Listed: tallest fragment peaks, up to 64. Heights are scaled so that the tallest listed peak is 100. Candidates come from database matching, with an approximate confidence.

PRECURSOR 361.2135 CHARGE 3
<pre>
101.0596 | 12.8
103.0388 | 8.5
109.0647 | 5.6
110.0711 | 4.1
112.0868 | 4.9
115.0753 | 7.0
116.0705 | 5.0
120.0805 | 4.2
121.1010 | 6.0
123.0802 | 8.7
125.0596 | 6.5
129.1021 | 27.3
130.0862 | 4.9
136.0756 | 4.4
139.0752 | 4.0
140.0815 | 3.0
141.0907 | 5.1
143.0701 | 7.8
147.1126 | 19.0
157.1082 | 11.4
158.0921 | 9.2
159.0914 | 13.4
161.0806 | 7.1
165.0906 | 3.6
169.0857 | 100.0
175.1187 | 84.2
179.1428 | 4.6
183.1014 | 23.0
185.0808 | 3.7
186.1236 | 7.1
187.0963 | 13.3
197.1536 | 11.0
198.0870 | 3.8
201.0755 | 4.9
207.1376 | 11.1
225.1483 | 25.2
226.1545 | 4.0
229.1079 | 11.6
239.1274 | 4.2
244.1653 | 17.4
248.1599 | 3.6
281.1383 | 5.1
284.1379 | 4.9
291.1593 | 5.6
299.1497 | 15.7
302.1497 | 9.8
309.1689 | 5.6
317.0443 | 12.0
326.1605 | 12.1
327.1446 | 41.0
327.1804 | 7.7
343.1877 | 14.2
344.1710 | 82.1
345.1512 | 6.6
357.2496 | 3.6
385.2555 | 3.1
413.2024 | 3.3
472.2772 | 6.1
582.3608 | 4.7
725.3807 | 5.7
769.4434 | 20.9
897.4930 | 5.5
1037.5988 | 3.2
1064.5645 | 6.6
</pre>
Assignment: [+26.0157]-TGKPSLDLPK, less likely
Measured neutral mass: 1080.619 Da
Peak labels: y1-18 129.10 | y1-17 130.09 | y1 147.11 | y2-18 226.15 | y2 244.17 | y3 357.25 | y4 472.28 | b7 725.38 | y7 769.44

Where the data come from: The origin of the sample is Nicotiana benthamiana. The sample: material: leaf nuclear fractions and isolated Cajal bodies; extract: fluorescence-activated sorted nuclei and particles, crosslink reversed; method: label-free, Orbitrap Exploris 480, top20 HCD; pooled peak list. Proteins were subjected to digestion with trypsin. Note that fragments of known charge are reported as if singly charged.